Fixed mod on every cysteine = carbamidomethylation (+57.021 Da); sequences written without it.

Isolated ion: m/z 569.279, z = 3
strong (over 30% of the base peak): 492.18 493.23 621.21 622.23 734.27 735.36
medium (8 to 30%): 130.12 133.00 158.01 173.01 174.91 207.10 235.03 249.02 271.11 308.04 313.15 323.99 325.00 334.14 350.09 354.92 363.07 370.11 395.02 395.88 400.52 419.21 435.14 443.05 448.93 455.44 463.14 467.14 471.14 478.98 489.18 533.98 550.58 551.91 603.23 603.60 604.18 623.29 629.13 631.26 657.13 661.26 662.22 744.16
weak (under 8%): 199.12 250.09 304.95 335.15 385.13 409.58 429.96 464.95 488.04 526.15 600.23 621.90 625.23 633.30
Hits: {"SFCYVSDLIEGFIR": "99%"}
Monoisotopic mass: 1704.8181 Da
Matched intensity: 38%
Cleavages seen: 10 of 13
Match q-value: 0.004
Organism: Trichodesmium erythraeum
Measured neutral mass: 1704.815 Da
Residues the ladder does not order: S1-F2, Y4-V5, F12-I13
Annotation: y1 174.91; y3 435.14; y4 492.18; y5 621.21; y6 734.27; b2 235.03; b3 395.02; b5 657.13; b6 744.16; b7++ 429.96; y1-NH3 158.01; y2-NH3 271.11; y5-H2O 603.23; a5 629.13

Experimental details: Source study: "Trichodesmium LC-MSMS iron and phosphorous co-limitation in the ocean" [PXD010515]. Sample origin: Trichodesmium erythraeum IMS101. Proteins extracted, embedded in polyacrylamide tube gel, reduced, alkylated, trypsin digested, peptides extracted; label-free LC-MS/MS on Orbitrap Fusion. Proteins were digested with trypsin. MS instrument: Orbitrap Fusion. Fragment tolerance: 0.5 m/z.